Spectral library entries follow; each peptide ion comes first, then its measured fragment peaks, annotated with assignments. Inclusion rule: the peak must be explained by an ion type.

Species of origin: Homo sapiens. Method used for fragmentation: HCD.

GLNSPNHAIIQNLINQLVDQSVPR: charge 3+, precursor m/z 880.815
- 175.1199 (85) "y1"
- 242.1516 (56) "internal-IQ"
- 243.1097 (324) "internal-QN"
- 255.1464 (50) "y2-NH3"
- 272.1730 (1000) "y2"
- 341.2174 (52) "internal-NLI"
- 356.1921 (319) "internal-IQN"
- 371.2447 (82) "y3"
- 458.2751 (184) "y4"
- 573.3094 (231) "b11 2+"
- 586.3346 (299) "y5"
- 621.8198 (244) "b12-NH3 2+"
- 630.3295 (511) "b12 2+"
- 677.8606 (74) "b13-H2O 2+"
- 678.3618 (92) "b13-NH3 2+"
- 686.8677 (484) "b13 2+"
- 701.3590 (478) "y6"
- 791.3798 (86) "b8"
- 800.4279 (860) "y7"
- 864.4708 (177) "b16 2+"
- 864.9679 (249) "b16 2+ M+1"
- 904.4628 (283) "b9"
- 913.5127 (480) "y8"
- 1017.5507 (301) "b10"
- 1138.5892 (76) "y10-NH3"
- 1145.6111 (244) "b11"
- 1155.6167 (681) "y10"
- 1259.6460 (99) "b12"
- 1268.6926 (268) "y11"
- 1372.7417 (82) "b13"
Match probability: 99%

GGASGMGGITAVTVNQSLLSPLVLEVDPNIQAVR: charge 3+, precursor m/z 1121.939
- 243.1086 (37) "internal-NQ"
- 298.1757 (57) "internal-LSP"
- 310.2122 (137) "internal-PLV"
- 312.1289 (41) "b5-H2O"
- 345.2247 (42) "y3"
- 397.2462 (48) "internal-SPLV"
- 423.2971 (33) "internal-PLVL"
- 473.2839 (80) "y4"
- 552.3410 (70) "internal-PLVLE"
- 660.3129 (29) "a9"
- 670.2960 (78) "b9-H2O"
- 688.3132 (73) "b9"
- 771.3480 (36) "b10-H2O"
- 781.9490 (38) "y14 2+"
- 789.3516 (46) "b10"
- 797.4623 (1000) "y7"
- 842.3825 (46) "b11-H2O"
- 860.3886 (57) "b11"
- 912.4896 (399) "y8"
- 941.4526 (83) "b12-H2O"
- 959.4688 (160) "b12"
- 1011.5568 (351) "y9"
- 1042.4926 (36) "b13-H2O"
- 1060.5076 (42) "b13"
- 1123.5730 (51) "y10-NH3"
- 1140.5992 (353) "y10"
- 1159.5814 (63) "b14"
- 1253.6821 (387) "y11"
- 1352.7506 (117) "y12"
- 1401.6783 (31) "b16"
- 1470.7180 (36) "b17-H2O"
- 1471.7120 (39) "b17-H2O M+1"
- 1488.7186 (28) "b17"
- 1562.8901 (358) "y14"
- 1649.9211 (157) "y15"
- 1714.8959 (30) "b19"
- 1763.0114 (53) "y16"
- 1801.8990 (37) "b20"
Match probability: 99%

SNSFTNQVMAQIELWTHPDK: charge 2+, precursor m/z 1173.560
- 202.0827 (164) "b2"
- 216.0972 (60) "internal-TN"
- 243.1084 (81) "internal-NQ"
- 243.1340 (76) "internal-IE"
- 271.1037 (91) "b3-H2O"
- 289.1140 (81) "b3"
- 344.1567 (84) "internal-TNQ"
- 359.1925 (609) "y3"
- 418.1728 (70) "b4-H2O"
- 496.2533 (148) "y4"
- 519.2209 (58) "b5-H2O"
- 597.2971 (236) "y5"
- 762.3149 (86) "b7-NH3"
- 765.3732 (60) "y6-H2O"
- 779.3427 (184) "b7"
- 783.3814 (297) "y6"
- 860.3921 (69) "b8-H2O"
- 861.3726 (205) "b8-NH3"
- 896.4547 (211) "y7"
- 1025.5133 (239) "y8"
- 1138.5913 (286) "y9"
- 1249.6244 (77) "y10-NH3"
- 1266.6350 (228) "y10"
- 1337.6821 (435) "y11"
- 1451.7139 (68) "y12-NH3"
- 1468.7212 (1000) "y12"
- 1563.7490 (67) "b14"
- 1567.7793 (419) "y13"
- 1678.7927 (206) "y14-NH3"
- 1695.8281 (149) "y14"
- 1809.8738 (172) "y15"
Match probability: 99%

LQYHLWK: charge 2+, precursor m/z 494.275
- 110.0715 (126) "imm. H"
- 129.1023 (151) "y1-H2O"
- 130.0862 (182) "y1-NH3"
- 136.0756 (35) "imm. Y"
- 147.1127 (237) "y1"
- 159.0915 (110) "imm. W"
- 214.1546 (39) "a2"
- 223.1551 (52) "internal-HL-CO"
- 225.1232 (232) "b2-NH3"
- 242.1496 (409) "b2"
- 251.1499 (139) "internal-HL"
- 272.1756 (49) "internal-LW-CO"
- 273.1346 (68) "internal-YH-CO"
- 292.1712 (33) "y4 2+"
- 300.1705 (86) "internal-LW"
- 301.1292 (451) "internal-YH"
- 315.1806 (36) "y2-H2O"
- 316.1647 (55) "y2-NH3"
- 333.1918 (380) "y2"
- 373.7031 (43) "y5 2+"
- 414.2132 (674) "internal-YHL"
- 437.2294 (58) "internal-HLW"
- 446.2757 (377) "y3"
- 514.2764 (70) "a4"
- 524.2621 (59) "b4-H2O"
- 525.2451 (149) "b4-NH3"
- 542.2717 (186) "b4"
- 583.3353 (264) "y4"
- 600.2925 (114) "internal-YHLW"
- 627.3618 (87) "a5"
- 655.3555 (158) "b5"
- 746.3975 (1000) "y5"
- 841.4356 (52) "b6"
- 857.4299 (239) "y6-NH3"
- 874.4557 (287) "y6"
Match probability: 99%